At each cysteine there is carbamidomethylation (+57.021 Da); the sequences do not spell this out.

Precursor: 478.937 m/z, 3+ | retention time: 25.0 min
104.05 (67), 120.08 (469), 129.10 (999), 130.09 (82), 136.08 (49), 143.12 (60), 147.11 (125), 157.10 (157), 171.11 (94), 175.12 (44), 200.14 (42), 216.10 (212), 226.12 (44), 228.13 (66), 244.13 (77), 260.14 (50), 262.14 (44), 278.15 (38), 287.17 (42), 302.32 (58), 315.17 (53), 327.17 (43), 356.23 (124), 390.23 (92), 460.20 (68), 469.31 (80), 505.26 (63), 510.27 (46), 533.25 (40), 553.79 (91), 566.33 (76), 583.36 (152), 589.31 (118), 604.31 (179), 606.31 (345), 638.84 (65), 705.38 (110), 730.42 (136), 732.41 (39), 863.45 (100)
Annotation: y1 at 147.11, y2 at 262.14, y3 at 390.23, y4 at 505.26, y5 at 606.31, y6 at 705.38, b4 at 356.23, b5 at 469.31, b6 at 583.36, b7 at 730.42, y1-H2O at 129.10, y1-NH3 at 130.09, y2-H2O at 244.13, b6-NH3 at 566.33, internal VA-CO at 143.12, internal GV at 157.10, internal VA at 171.11, internal IN-CO at 200.14, internal IN at 228.13, internal TDKD at 460.20, immonium F at 120.08
ID: KGVAINFVTDKDK
Confidence: 0.99
Elemental formula: C64H107N17O20 | Share of listed intensity explained: 72% | Bonds covered: 9 of 12 | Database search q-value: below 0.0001 | Protein: RNA helicase (QR46_3743, A0A132NQ69) | Position in protein: 354-366 | Stretches of unproven order: K1-A4

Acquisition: Source organism: Giardia duodenalis assemblage B. The sample: strain: WBC6; material: trophozoites; genotype: wild type (untransfected); medium: modified TYI-S-33. Enzyme used for proteolysis: trypsin. Note that the data were acquired on Q Exactive HF with HCD fragmentation.